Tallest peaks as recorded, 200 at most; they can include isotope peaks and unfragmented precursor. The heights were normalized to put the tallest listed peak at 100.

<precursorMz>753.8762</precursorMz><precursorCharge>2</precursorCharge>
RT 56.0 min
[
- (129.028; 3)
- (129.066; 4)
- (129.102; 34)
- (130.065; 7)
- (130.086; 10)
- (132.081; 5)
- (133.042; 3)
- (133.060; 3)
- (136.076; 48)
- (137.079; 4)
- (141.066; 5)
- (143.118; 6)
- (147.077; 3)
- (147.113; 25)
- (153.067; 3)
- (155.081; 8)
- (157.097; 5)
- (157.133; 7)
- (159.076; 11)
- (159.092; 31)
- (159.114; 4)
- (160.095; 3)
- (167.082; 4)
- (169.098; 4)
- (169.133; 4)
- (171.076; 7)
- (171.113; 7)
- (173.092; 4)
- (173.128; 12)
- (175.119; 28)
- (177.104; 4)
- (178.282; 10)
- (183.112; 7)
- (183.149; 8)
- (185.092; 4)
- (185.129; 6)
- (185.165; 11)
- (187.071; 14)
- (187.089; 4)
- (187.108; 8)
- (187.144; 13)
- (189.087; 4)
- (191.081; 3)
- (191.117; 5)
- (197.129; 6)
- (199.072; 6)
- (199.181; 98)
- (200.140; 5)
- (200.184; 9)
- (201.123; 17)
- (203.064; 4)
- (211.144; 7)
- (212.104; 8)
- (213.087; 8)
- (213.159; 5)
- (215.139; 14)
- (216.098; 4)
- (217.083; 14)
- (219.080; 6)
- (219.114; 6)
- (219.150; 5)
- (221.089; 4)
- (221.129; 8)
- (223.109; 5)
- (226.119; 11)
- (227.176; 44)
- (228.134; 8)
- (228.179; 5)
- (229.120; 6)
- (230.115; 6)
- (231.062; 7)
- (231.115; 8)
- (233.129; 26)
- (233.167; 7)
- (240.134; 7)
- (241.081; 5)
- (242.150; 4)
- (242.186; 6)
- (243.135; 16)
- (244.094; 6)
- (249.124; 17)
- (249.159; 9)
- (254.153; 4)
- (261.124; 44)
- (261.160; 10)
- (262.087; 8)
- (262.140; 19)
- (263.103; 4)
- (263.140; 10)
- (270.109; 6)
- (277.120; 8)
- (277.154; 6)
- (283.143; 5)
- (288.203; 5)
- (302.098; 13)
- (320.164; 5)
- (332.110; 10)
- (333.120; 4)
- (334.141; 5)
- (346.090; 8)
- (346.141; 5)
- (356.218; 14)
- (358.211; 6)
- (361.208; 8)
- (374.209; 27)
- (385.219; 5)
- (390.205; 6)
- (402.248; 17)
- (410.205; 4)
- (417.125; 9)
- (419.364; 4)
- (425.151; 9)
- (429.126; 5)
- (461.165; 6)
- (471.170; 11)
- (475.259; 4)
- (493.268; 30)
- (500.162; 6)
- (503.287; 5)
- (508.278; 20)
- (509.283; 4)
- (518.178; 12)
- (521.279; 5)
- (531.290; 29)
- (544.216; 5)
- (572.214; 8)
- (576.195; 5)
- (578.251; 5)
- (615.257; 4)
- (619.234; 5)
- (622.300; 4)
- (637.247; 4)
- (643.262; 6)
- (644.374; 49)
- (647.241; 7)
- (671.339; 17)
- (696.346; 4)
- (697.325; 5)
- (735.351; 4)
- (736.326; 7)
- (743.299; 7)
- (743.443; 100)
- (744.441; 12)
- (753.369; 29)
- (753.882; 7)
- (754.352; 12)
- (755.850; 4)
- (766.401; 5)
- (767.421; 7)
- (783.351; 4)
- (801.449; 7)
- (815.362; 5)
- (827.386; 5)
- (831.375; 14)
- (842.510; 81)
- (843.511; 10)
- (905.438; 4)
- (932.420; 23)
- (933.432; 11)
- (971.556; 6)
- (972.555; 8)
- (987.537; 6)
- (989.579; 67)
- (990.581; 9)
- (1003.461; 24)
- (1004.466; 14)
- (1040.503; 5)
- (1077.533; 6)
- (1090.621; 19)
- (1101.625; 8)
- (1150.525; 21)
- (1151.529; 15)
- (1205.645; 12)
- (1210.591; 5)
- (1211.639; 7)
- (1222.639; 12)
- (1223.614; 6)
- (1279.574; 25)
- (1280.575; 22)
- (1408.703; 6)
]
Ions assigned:
ion	m/z
y1	175.119
y2	288.203
y3	402.248
y4	531.290
y6	743.443
y7	842.510
y8	989.579
y9	1090.621
y10	1205.645
b2	187.071
b3	302.098
b4	417.125
b5	518.178
y3-NH3	385.219
y8-NH3	972.555
b5-H2O	500.162
a2	159.076
int DDT	332.110
int DDD	346.090
y6 isotope	744.441
y7 isotope	843.511
y8 isotope	990.581
Hits:
1) ADDDTFVIVENLR | 0.95
Formula: C65H103N17O24
Error: +1.1 ppm
Bond coverage: 10 of 12
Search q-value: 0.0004

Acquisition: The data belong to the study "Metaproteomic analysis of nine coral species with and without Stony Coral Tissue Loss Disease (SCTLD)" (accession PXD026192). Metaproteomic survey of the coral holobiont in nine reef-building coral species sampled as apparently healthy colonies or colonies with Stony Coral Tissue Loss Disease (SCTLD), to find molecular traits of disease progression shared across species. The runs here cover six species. Sample details: organism: Meandrina meandrites; material: coral nubbin (tissue with skeleton). The protease used was trypsin. These spectra were measured on Orbitrap Fusion Lumos.